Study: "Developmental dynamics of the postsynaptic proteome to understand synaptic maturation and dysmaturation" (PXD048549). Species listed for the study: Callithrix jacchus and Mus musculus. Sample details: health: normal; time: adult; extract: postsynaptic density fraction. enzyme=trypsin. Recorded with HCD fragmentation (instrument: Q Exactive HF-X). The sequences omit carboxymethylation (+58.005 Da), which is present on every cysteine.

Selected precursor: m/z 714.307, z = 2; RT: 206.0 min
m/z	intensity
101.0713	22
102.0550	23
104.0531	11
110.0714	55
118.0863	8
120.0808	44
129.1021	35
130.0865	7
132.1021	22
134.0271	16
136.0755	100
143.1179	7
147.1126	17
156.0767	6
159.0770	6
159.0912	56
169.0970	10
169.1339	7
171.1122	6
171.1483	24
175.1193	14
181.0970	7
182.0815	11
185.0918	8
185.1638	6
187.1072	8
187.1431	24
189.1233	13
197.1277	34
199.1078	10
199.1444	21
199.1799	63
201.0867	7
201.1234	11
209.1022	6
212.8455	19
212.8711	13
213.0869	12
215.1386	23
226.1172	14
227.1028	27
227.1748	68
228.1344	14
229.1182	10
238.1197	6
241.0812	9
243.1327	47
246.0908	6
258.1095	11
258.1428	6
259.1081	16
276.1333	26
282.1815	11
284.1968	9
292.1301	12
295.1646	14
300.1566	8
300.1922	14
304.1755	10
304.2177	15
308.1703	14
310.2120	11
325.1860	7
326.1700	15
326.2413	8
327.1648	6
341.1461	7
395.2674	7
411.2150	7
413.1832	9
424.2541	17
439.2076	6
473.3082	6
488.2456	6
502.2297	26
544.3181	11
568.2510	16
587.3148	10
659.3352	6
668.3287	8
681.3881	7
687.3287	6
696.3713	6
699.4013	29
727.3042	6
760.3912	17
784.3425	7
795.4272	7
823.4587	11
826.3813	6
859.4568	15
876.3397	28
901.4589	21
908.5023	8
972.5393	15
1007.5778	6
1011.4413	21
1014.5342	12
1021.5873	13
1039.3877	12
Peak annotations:
132.1021	y1 +L
171.1122	b2 +VA
308.1703	b3 +H
439.2076	b4 +M
568.2510	b5 +E
876.3397	b7 +FC
1039.3877	b8 +Y
243.1327	y2-H2O
143.1179	a2
411.2150	a4
101.0713	imm. Q
102.0550	imm. E
104.0531	imm. M
110.0714	imm. H
120.0808	imm. F
136.0755	imm. Y
Putative IDs:
1) VAHMEFCYQEL [75%]